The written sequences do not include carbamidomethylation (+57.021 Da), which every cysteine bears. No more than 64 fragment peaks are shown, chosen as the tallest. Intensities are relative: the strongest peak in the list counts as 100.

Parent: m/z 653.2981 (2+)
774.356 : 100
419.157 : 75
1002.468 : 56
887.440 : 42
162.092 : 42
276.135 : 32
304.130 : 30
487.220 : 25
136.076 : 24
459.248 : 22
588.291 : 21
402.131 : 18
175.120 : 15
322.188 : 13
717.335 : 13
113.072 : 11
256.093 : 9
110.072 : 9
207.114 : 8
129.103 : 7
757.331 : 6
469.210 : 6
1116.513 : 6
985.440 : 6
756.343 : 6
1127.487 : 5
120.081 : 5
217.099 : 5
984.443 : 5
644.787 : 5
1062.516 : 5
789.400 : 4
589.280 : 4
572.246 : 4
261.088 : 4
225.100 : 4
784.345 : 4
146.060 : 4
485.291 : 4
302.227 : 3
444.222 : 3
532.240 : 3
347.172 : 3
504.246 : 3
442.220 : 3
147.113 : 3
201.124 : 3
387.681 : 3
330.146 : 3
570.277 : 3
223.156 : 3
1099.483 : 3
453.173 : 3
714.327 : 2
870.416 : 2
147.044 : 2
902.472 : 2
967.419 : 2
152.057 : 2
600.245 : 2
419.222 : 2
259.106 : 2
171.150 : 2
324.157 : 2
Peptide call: [Delta:H(2)C(2)]-YNDLGEEHFR
P(correct): 85%
PTMs: an acetaldehyde adduct on the N-terminus
Bond coverage: 9 of 9
Precursor neutral mass: 1304.582 Da
Assignments: y6 774.356; b3 419.157; y8 1002.468; y7 887.440; a1 162.092; a2 276.135; b2 304.130; imm(Y) 136.076; y3 459.248; y4 588.291; b3-NH3 402.131; y1 175.120; y2 322.188; y5 717.335; imm(H) 110.072; y6-NH3 757.331; y9 1116.513; y8-NH3 985.440; y6-H2O 756.343; imm(F) 120.081; prec-NH3(2+) 644.787; y7(2+) 444.222; b4 532.240; a4 504.246; y3-NH3 442.220; y6(2+) 387.681; y4-H2O 570.277; y9-NH3 1099.483; internal GEEH 453.173; y7-NH3 870.416

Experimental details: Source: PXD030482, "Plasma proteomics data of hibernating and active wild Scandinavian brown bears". The sample was sourced from Ursus arctos arctos. The sample: material: blood plasma (EDTA); extract: 50K MWCO filter permeate. Peptides were generated by digestion with trypsin. The mass spectrometer used was Q Exactive HF, with HCD as the fragmentation method.